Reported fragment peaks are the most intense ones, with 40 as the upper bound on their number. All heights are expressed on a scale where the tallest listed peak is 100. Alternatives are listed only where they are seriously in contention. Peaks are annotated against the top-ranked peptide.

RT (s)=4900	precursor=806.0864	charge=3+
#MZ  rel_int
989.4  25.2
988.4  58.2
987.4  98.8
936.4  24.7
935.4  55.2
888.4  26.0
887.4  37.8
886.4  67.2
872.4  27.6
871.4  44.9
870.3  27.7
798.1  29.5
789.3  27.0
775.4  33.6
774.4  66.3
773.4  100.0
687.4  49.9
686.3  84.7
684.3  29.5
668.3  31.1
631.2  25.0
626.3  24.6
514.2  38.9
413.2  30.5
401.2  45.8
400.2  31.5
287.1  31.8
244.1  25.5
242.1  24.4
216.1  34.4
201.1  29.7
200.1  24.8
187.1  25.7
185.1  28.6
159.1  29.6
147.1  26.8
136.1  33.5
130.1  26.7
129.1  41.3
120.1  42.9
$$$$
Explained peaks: 147.1 [y1 +K], 773.4 [y7], 886.4 [y8 +I], 987.4 [y9 +T], 216.1 [b2 +NT], 401.2 [b4 +GQ], 201.1 [b4^2], 514.2 [b5 +I], 870.3 [b9], 129.1 [y1-H2O], 668.3 [b7-H2O or y6-H2O], 686.3 [y6 or b7], 887.4 [y8+i], 988.4 [y9+i]
Peptide call: NTGQITALAGC[Carbamidomethyl]DNLTISPSLLEK
Certainty: probable
PTMs: carbamidomethylation on C11 | Chemical formula: C102H174N28O37S | Calculated mass: 2415.2315 Da | Error: +2.4 ppm | Cleavages seen: 8 of 22 | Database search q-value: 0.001 | Taxon: Exaiptasia diaphana | Neutral mass: 2415.237 Da | Order taken from the database: N1-T2, G3-Q4, T6-A9, G10-L14, S17-E22

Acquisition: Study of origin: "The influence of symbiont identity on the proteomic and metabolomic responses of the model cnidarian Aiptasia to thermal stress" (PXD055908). The specimen is from Exaiptasia diaphana. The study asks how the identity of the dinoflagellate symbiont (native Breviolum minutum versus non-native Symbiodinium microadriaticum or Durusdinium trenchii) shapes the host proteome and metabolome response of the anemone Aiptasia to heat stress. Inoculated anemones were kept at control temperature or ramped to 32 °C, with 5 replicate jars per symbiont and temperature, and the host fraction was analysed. Sample conditions: material: host tissue fraction (symbionts removed). Proteins were proteolysed with trypsin. Precursors were fragmented using HCD; instrument: Orbitrap Fusion Lumos. Fragment m/z values are accurate only to about 0.5.